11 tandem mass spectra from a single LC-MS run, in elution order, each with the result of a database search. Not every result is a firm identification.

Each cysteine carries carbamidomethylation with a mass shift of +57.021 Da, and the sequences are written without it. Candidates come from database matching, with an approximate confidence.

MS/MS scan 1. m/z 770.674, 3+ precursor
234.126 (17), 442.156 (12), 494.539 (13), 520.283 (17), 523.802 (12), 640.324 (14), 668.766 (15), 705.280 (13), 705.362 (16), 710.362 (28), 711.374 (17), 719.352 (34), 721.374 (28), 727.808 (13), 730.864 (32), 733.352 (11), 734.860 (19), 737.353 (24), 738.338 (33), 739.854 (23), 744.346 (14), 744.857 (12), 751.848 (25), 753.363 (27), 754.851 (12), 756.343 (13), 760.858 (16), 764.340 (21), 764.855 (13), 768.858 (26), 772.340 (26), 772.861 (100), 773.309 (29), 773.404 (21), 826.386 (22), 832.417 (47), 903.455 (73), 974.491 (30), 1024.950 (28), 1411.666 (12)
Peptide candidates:
* NFSDEKNEENEAATENNQVK 0.90
Assigned peaks: y8 (903.455); y7 (832.417); y13 2+ (738.338); y9 (974.491); y18 2+ (1024.950); a2 (234.126); b11 2+ (668.766)

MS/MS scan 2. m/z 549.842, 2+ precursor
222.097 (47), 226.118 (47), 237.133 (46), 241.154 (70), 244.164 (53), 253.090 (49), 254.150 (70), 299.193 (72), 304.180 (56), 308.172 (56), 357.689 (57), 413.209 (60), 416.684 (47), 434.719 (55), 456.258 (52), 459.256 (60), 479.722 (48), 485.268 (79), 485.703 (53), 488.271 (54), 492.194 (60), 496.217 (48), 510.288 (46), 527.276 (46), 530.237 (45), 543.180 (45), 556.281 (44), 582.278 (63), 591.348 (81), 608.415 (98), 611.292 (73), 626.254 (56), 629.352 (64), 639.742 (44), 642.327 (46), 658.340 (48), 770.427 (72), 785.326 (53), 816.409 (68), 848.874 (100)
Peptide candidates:
* LLAHLHGLPK 0.60
Assigned peaks: y2 (244.164)

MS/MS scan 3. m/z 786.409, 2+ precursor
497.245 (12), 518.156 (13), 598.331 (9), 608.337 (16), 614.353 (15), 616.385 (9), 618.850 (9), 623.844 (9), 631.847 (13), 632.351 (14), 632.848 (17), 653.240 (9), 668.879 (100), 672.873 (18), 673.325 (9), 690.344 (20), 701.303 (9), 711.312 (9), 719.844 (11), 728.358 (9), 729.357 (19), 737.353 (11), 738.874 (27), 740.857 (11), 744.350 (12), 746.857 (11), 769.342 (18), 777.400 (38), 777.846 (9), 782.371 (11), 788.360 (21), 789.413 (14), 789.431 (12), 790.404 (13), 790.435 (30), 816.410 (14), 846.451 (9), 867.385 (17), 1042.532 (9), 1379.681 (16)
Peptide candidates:
* QRPDAVDSSSQILR 0.60
Assigned peaks: p-H2O 2+ (777.400); y7 (790.435); b13-H2O 2+ (690.344); b13-H2O (1379.681); b4 (497.245); b7 (782.371); y5 (616.385)

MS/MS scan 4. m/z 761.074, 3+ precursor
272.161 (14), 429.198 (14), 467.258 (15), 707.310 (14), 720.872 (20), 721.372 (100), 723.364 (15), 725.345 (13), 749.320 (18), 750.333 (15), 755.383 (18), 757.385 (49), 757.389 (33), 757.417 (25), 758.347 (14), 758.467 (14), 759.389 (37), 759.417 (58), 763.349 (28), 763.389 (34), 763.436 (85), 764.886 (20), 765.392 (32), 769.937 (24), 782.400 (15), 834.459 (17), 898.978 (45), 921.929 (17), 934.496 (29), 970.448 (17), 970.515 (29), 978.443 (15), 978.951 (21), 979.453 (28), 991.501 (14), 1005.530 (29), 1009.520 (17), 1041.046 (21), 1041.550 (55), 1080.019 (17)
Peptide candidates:
* TVAAAAEEPSQRPLTDKDIIR 0.90
Assigned peaks: y15 2+ (898.978); y16 2+ (934.496); y18 2+ (1005.530); y13 2+ (769.937); y19 2+ (1041.046); y14 2+ (834.459); b6-H2O (467.258); b3 (272.161); b8-H2O (725.345)

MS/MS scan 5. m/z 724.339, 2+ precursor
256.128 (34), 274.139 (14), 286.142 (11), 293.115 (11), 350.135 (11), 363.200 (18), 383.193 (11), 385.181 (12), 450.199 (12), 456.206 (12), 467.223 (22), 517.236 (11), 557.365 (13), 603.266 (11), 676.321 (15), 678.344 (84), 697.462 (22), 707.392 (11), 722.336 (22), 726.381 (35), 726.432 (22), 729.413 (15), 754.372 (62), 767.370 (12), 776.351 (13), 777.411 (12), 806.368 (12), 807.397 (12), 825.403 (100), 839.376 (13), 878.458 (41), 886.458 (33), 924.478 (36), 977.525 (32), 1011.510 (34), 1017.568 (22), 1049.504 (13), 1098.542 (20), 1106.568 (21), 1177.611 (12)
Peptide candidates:
* GEYSSVASSIYER 0.99
Assigned peaks: y7 (825.403); y6 (754.372); y8 (924.478); int(SSV-H2O) (256.128); y9 (1011.510); y3 (467.223); y10 (1098.542); int(SSV) (274.139); y3-NH3 (450.199); y7-H2O (807.397); b3 (350.135)

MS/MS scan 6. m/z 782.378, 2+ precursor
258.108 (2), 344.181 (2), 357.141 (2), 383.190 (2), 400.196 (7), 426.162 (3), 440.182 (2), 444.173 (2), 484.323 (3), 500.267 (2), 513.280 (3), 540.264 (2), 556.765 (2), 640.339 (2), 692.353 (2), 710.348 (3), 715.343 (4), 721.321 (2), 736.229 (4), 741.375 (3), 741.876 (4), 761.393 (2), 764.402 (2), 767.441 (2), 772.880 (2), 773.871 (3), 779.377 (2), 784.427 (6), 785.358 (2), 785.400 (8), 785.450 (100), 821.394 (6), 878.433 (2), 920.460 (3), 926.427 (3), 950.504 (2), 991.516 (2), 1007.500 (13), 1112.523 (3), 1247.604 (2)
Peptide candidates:
* SGPSDISVEELSSTR 0.90
Assigned peaks: y9 (1007.500); y7 (821.394); y8 (920.460); y13 2+ (710.348); b5-H2O (426.162); b5 (444.173); y6 (692.353)

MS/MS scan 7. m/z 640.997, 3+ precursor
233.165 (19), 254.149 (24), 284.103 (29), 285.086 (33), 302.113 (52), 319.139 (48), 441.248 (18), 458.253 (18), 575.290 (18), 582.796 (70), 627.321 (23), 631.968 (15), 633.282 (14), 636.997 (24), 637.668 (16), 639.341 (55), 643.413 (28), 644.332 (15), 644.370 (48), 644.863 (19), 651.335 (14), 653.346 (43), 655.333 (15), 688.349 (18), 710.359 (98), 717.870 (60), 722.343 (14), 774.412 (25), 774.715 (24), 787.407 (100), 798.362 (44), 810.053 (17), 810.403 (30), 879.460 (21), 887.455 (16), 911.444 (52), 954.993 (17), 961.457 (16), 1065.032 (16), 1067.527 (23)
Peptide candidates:
* EPFIENLYKPNVSQSR 0.90
Assigned peaks: y7 (787.407); y12 2+ (717.870); y11 2+ (653.346); y13 2+ (774.412); y8 2+ (458.253)

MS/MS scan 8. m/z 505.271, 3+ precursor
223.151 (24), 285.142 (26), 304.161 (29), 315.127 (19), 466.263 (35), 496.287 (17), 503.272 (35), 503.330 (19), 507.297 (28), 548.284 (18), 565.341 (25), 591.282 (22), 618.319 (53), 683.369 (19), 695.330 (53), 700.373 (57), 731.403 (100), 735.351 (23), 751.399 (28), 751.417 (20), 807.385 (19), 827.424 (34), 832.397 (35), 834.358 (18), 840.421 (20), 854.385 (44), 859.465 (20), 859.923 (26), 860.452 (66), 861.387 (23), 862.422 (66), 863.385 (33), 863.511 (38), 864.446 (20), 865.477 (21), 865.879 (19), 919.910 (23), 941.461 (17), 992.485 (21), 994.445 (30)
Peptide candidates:
* QIIEVVHYLDER 0.90
Assigned peaks: y5 (695.330); b4-H2O (466.263); y6 (832.397); y2 (304.161); b5-H2O (565.341)

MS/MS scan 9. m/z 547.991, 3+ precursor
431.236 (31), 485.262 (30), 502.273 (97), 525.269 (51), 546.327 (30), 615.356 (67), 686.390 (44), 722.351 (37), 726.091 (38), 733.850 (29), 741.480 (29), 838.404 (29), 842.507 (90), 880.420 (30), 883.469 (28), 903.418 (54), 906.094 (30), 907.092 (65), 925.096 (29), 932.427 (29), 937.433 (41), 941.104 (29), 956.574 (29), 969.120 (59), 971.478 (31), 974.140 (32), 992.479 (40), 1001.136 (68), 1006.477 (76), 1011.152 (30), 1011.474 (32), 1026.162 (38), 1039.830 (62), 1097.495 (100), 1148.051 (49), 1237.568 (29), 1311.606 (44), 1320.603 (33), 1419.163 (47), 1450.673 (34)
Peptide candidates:
* KLVLSSITNALAQQR 0.90
Assigned peaks: y4 (502.273); y5 (615.356); y6 (686.390); y3 (431.236); b7 (741.480); b9 (956.574); y8-H2O (883.469)

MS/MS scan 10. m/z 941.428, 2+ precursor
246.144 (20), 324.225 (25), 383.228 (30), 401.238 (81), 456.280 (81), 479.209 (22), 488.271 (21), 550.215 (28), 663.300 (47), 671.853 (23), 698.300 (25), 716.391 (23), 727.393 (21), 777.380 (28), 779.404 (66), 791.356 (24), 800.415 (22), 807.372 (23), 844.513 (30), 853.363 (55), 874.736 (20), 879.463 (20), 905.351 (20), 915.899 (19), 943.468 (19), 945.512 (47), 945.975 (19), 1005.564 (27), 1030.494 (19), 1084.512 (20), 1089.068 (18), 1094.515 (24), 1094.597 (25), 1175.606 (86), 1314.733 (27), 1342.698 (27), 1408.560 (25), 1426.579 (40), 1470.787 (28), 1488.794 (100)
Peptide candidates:
* DFATDIGADSQM[Oxidation]GTPLIN 0.90
Assigned peaks: y4 (456.280); b6 (663.300); b14 (1426.579); b5 (550.215); b14-H2O (1408.560); int(PLI) (324.225); b8 (791.356); y2 (246.144)

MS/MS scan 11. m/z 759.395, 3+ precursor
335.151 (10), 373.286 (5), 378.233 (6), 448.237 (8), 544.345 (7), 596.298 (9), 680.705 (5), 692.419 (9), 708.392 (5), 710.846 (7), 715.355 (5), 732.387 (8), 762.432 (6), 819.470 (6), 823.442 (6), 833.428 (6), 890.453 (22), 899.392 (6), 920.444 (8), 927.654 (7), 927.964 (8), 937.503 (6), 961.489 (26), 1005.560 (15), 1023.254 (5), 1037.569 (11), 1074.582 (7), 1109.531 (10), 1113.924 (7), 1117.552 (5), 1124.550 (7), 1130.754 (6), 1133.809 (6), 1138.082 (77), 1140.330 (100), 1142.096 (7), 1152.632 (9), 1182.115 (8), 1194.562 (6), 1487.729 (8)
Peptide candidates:
* SPLPIPTDAIFYAGTGNLLCR 0.90
Assigned peaks: y9 (961.489); y8 (890.453); b10 (1005.560); y2 (335.151); b11 (1152.632); y6 (732.387); y3 (448.237); y10 (1124.550); y7 (833.428); y6-NH3 (715.355)

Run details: Taxon: Arabidopsis thaliana. Experimental condition: extract: IgG bead affinity purification, in-gel tryptic digest. Digestion: trypsin. Mass spectrometer: maXis.